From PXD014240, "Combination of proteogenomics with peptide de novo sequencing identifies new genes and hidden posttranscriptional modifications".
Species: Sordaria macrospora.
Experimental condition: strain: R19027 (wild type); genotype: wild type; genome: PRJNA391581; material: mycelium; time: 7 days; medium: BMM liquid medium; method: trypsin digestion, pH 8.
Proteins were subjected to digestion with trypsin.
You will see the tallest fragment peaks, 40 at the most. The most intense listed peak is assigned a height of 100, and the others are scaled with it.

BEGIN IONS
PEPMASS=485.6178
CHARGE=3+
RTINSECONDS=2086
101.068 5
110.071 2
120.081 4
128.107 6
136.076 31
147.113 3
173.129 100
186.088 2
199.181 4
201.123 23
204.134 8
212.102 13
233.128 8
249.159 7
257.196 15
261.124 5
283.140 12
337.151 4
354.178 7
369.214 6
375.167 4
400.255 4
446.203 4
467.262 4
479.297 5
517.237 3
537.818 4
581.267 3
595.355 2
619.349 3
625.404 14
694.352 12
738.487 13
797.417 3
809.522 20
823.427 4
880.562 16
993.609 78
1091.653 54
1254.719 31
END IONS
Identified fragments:
m/z 147.113: y1
m/z 204.134: y2
m/z 400.255: y4
m/z 249.159: y5++
m/z 625.404: y6
m/z 738.487: y7
m/z 809.522: y8
m/z 880.562: y9
m/z 1091.653: y11
m/z 1254.719: y12
m/z 201.123: b2
m/z 537.818: y11-NH3++
m/z 619.349: y12-NH3++
m/z 173.129: a2
m/z 186.088: internal NA
m/z 212.102: internal PN
m/z 233.128: internal YP-CO
m/z 261.124: internal YP
m/z 283.140: internal PNA
m/z 354.178: internal PNAA
m/z 375.167: internal YPN
m/z 446.203: internal YPNA
m/z 467.262: internal PNAAL
m/z 595.355: internal PNAALK
m/z 136.076: imm(Y)
Leading candidate: TVYPNAALKPPVGK
Est. probability: 0.99
Other contenders: n/a
PTMs: none
Calculated mass: 1453.8293 Da
Share of listed intensity explained: 72%
Precursor neutral mass: 1453.832 Da